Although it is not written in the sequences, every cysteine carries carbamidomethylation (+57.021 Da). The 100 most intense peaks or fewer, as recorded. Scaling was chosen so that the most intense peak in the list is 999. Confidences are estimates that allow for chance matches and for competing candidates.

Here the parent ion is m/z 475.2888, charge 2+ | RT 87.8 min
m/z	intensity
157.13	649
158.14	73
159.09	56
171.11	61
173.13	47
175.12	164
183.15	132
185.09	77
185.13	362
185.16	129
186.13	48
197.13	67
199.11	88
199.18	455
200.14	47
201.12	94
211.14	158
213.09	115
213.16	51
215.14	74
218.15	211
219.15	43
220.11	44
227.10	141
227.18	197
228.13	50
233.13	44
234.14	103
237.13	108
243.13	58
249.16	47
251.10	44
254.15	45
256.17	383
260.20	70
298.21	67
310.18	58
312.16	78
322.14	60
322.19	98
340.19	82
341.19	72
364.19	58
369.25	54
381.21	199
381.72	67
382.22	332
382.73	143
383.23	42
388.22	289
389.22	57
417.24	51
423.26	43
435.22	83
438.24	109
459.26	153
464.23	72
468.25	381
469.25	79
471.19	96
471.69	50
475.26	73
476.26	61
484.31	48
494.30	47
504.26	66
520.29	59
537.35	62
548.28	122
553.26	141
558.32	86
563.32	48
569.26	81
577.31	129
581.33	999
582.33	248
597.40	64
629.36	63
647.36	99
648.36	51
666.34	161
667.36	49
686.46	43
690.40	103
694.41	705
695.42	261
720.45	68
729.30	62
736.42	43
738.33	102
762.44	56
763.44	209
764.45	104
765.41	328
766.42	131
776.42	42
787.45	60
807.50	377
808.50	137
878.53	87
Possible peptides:
1. AALILSYAK (near certain)
Calculated monoisotopic mass: 948.5644 Da | Error: -1.4 ppm | Matched intensity: 35% | Backbone bonds with an ion: 7 of 8 | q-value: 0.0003 | Source protein: Sulfide dehydrogenase, flavoprotein subunit (fccB', O66600) | Order taken from the database: A8-K9
Assigned peaks:
y2: 218.15
y3: 381.21
y4: 468.25
y5: 581.33
y6: 694.41
y7: 807.50
y8: 878.53
b3: 256.17
b4: 369.25
y2-H2O: 200.14
y2-NH3: 201.12
y3-NH3: 364.19
y5-H2O: 563.32
ALI internal: 298.21
SYA internal: 322.14
LSYA internal: 435.22
y4+i: 469.25
y5+i: 582.33
y6+i: 695.42
y7+i: 808.50

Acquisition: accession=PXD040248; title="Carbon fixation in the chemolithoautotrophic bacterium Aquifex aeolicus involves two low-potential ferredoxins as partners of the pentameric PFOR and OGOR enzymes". Source organism: Aquifex aeolicus. Sample conditions: strain: VF5; material: cells; medium: SME mineral medium with thiosulfate under H2/CO2; time: late exponential phase; extract: total protein extract (5% SDS), S-Trap digestion. The digestion used trypsin. Acquired on Q Exactive with HCD.